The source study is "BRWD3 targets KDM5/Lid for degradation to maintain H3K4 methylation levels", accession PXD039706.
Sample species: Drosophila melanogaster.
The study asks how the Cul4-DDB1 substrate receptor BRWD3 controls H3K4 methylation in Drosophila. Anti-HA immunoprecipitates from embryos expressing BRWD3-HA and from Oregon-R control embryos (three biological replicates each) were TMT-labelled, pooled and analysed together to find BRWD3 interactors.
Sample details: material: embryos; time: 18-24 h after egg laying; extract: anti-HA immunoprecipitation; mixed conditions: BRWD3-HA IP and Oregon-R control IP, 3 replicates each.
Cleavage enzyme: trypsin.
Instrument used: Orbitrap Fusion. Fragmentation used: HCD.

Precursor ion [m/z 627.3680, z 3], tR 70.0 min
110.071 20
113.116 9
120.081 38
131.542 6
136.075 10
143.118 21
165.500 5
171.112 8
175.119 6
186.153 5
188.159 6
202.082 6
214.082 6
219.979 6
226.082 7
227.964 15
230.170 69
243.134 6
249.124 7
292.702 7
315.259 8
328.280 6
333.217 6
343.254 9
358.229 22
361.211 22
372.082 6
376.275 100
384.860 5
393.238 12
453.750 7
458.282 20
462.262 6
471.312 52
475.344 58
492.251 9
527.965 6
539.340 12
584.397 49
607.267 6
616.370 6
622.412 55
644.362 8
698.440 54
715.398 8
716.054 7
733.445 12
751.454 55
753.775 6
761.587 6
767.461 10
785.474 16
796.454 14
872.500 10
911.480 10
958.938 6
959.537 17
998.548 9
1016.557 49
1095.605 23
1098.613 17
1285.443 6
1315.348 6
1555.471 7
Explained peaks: y1 +K[TMT6plex] at 376.275 | y2 +V at 475.344 | y3 +F at 622.412 | y4 +E at 751.454 | b1 +[TMT6plex]-Q at 358.229 | b2 +I at 471.312 | b3 +I at 584.397 | b4 +N at 698.440 | b5 +S at 785.474 | b6 +S at 872.500 | b7 +S at 959.537 | b8 +G at 1016.557 | y4-H2O at 733.445 | b5-H2O at 767.461 | b8-H2O at 998.548 | int(GI-CO) at 143.118 | int(GI) at 171.112 | int(NS) at 202.082 | int(IE) at 243.134 | immonium F at 120.081 | cleaved tag at 230.170
Call: [TMT6plex]-QIINSSSGIEFVK[TMT6plex] (99%)
PTMs: a TMT 6/10/11-plex tag on the N-terminus and a TMT 6/10/11-plex tag on K13; Error: +0.1 ppm; Share of listed intensity explained: 65%; Backbone bonds with an ion: 12 of 12; Taxon: Drosophila melanogaster; Residues the ladder does not order: none